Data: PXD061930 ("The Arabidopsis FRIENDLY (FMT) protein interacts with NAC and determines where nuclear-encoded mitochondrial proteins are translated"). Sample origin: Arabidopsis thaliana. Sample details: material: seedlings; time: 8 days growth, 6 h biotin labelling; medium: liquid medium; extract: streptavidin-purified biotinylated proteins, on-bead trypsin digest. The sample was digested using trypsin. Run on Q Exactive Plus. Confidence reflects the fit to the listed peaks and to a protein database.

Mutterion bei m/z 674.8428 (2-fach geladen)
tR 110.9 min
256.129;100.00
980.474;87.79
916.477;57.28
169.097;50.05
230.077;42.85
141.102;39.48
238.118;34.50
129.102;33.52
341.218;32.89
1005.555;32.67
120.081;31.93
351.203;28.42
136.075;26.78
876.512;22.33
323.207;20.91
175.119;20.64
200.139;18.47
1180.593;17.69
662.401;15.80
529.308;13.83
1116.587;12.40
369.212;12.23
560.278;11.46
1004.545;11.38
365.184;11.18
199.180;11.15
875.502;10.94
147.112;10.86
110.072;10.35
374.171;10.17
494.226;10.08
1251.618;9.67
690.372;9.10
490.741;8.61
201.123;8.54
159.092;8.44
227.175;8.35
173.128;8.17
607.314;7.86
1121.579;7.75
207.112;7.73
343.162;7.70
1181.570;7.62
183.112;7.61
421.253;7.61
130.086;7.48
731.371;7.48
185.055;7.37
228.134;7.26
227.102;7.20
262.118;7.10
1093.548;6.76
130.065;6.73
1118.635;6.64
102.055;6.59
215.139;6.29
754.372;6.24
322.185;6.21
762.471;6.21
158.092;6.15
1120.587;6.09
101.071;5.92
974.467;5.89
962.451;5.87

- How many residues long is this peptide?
  Number of residues: 12.

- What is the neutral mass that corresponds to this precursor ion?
  1347.671 Da, which is the difference m/z − 1.00728 multiplied by 2.

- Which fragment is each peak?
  {"y1": 147.112, "y3": 365.184, "y4": 494.226, "y5": 607.314, "y6": 754.372, "y8": 980.474, "y8^2+": 490.741, "y9": 1093.548, "y10": 1180.593, "y11": 1251.618, "b2": 169.097, "b3": 256.129, "b4": 369.212, "y1-H2O": 129.102, "y1-NH3": 130.086, "y2-H2O": 200.139, "y2-NH3": 201.123, "y8-CH4SO": 916.477, "y8-H2O": 962.451, "y10-CH4SO": 1116.587, "b3-H2O": 238.118, "b4-H2O": 351.203, "a2": 141.102, "a3": 228.134, "a4": 341.218, "int(PE)": 227.102, "int(PEF)": 374.171, "Imm-E": 102.055, "Imm-F": 120.081}

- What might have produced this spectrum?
  PASLPEFLEM[Oxidation]AK, probability 0.99

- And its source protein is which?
  At5g02890 (At5g02890, Q9LYZ6), residues 115 to 126 (other genes whose proteins hold it: 2).